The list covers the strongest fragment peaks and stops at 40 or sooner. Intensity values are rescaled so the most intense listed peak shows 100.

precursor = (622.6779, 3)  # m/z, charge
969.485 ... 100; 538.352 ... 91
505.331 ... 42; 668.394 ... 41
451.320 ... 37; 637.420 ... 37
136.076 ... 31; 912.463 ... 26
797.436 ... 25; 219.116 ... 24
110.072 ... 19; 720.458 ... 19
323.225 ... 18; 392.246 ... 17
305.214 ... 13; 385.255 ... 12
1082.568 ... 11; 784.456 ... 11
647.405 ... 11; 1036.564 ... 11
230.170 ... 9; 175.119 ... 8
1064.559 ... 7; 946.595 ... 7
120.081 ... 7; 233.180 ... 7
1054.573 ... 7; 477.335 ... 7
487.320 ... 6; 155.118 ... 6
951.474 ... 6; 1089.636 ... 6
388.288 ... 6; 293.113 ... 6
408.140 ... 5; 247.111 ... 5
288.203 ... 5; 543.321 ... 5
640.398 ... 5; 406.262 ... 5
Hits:
1) [TMTpro]-SIYEDGIM[Oxidation]VSK[TMTpro], 0.99
Cleavages seen: 10 of 10 | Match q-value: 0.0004 | Order not shown by the fragments: none
Identified fragments: 451.32 [y(1)]; 538.35 [y(2)]; 637.42 [y(3)]; 784.46 [y(4)]; 392.25 [b(1)]; 505.33 [b(2)]; 668.39 [b(3)]; 797.44 [b(4)]; 912.46 [b(5)]; 969.49 [b(6)]; 1082.57 [b(7)]; 720.46 [y(4)-CH4SO]; 487.32 [b(2)-H2O]; 951.47 [b(6)-H2O]; 1064.56 [b(7)-H2O]; 477.34 [a(2)]; 640.40 [a(3)]; 1054.57 [a(7)]; 219.12 [int M[Oxidation]V-CO]; 247.11 [int M[Oxidation]V]; 293.11 [int YE]; 408.14 [int YED]; 136.08 [imm(Y)]; 305.21 [tag ion]

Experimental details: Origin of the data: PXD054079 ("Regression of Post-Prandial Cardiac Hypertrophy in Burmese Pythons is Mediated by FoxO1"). The sample was obtained from Python bivittatus. Sample details: material: heart ventricle tissue; mixed: pooled feeding timepoints (TMT multiplex). The protease here was trypsin. Spectra were acquired on Q Exactive HF-X. Multiply charged fragments may be listed at their singly charged m/z, since the data were charge-deconvoluted.